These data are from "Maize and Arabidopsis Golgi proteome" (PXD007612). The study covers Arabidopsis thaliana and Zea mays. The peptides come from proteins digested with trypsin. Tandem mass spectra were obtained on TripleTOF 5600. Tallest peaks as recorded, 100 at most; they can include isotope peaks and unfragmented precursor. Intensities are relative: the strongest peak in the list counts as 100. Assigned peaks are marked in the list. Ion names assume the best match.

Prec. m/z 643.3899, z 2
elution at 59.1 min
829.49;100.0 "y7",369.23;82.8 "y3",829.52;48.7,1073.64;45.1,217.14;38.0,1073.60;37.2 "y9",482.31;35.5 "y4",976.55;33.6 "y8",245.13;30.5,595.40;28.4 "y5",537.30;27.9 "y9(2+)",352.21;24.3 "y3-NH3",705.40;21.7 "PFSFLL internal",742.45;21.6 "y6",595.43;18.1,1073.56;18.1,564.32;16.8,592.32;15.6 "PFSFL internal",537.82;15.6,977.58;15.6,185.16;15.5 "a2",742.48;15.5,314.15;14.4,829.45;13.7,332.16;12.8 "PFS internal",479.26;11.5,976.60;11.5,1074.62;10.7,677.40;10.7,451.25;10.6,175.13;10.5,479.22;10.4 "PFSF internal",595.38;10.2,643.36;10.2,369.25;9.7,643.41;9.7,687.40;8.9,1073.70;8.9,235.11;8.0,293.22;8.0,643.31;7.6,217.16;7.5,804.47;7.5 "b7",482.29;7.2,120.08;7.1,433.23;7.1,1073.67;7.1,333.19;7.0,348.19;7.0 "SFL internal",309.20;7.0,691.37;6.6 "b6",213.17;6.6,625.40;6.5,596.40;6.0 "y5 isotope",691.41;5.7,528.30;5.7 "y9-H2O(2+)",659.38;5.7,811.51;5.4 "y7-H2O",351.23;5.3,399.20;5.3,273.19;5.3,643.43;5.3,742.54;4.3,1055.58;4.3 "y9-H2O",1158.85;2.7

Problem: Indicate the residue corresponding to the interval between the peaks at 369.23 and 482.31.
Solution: Gap: 113.08 | Match: leucine or isoleucine (L/I) | Residue mass: 113.08

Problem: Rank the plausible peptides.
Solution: VLPFSFLLPPR
Confidence: 0.99
Alternative assignments: none close

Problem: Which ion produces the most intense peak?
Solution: Peak at m/z 829.49, assigned y7: the last 7 residues (SFLLPPR), charge 1+.

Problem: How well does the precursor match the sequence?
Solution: Error +4.5 ppm vs. calculated m/z 643.3870.

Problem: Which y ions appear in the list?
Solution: y3, y4, y5, y6, y7, y8 and y9.